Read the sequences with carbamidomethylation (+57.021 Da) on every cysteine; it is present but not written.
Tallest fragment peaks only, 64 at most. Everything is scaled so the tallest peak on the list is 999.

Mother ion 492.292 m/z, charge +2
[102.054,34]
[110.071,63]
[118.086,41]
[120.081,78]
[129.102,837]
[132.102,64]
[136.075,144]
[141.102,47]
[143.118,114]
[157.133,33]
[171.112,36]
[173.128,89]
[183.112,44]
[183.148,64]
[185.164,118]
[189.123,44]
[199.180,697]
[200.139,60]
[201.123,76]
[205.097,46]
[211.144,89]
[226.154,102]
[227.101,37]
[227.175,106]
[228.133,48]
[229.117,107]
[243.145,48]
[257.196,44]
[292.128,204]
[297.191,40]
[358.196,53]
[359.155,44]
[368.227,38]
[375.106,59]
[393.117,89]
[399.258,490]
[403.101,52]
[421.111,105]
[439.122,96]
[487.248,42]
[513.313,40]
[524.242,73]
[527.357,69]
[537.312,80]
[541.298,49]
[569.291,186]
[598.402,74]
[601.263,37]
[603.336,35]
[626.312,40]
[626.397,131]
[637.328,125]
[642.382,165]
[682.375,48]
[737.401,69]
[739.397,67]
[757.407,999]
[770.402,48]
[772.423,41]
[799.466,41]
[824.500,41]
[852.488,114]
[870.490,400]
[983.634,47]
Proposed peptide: IIDDKPIGL
Match probability: 99%
Formula: C45H78N10O14
Theoretical neutral mass: 982.5699 Da
Backbone bonds with an ion: 8 of 8
Source protein: Cytochrome P450 7B1 (CYP7B1, O75881)
Precursor neutral mass: 982.569 Da
Order taken from the database: none
Fragment matches:
[102.054,34] (?)
[110.071,63] (?)
[118.086,41] (?)
[120.081,78] (?)
[129.102,837] (?)
[132.102,64] (y1+)
[136.075,144] (?)
[141.102,47] (?)
[143.118,114] (?)
[157.133,33] (?)
[171.112,36] (y2-H2O+)
[173.128,89] (?)
[183.112,44] (?)
[183.148,64] (internal PI-CO)
[185.164,118] (?)
[189.123,44] (y2+)
[199.180,697] (a2+)
[200.139,60] (?)
[201.123,76] (internal ID-CO)
[205.097,46] (?)
[211.144,89] (internal PI)
[226.154,102] (internal KP)
[227.101,37] (?)
[227.175,106] (b2+)
[228.133,48] (?)
[229.117,107] (internal ID)
[243.145,48] (?)
[257.196,44] (?)
[292.128,204] (?)
[297.191,40] (?)
[358.196,53] (?)
[359.155,44] (internal DDK)
[368.227,38] (?)
[375.106,59] (?)
[393.117,89] (?)
[399.258,490] (y4+)
[403.101,52] (?)
[421.111,105] (?)
[439.122,96] (?)
[487.248,42] (?)
[513.313,40] (?)
[524.242,73] (?)
[527.357,69] (y5+)
[537.312,80] (?)
[541.298,49] (?)
[569.291,186] (?)
[598.402,74] (?)
[601.263,37] (?)
[603.336,35] (?)
[626.312,40] (?)
[626.397,131] (?)
[637.328,125] (?)
[642.382,165] (y6+)
[682.375,48] (b6+)
[737.401,69] (?)
[739.397,67] (y7-H2O+)
[757.407,999] (y7+)
[770.402,48] (?)
[772.423,41] (?)
[799.466,41] (?)
[824.500,41] (?)
[852.488,114] (b8+)
[870.490,400] (y8+)
[983.634,47] (?)

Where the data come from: The study looks for mycobacterial peptides presented by HLA molecules on THP-1 macrophages infected with BCG, to find new tuberculosis vaccine antigens. HLA class I (W6/32) peptides were eluted from infected cells under several conditions (live or heat-killed BCG, with or without IFN-gamma plus anti-IL10, harvested at 1 or 7 days). Each sample was split into two HPLC fraction pools. Data were acquired on peptides that had not been treated with a protease. Instrument | Orbitrap Fusion Lumos.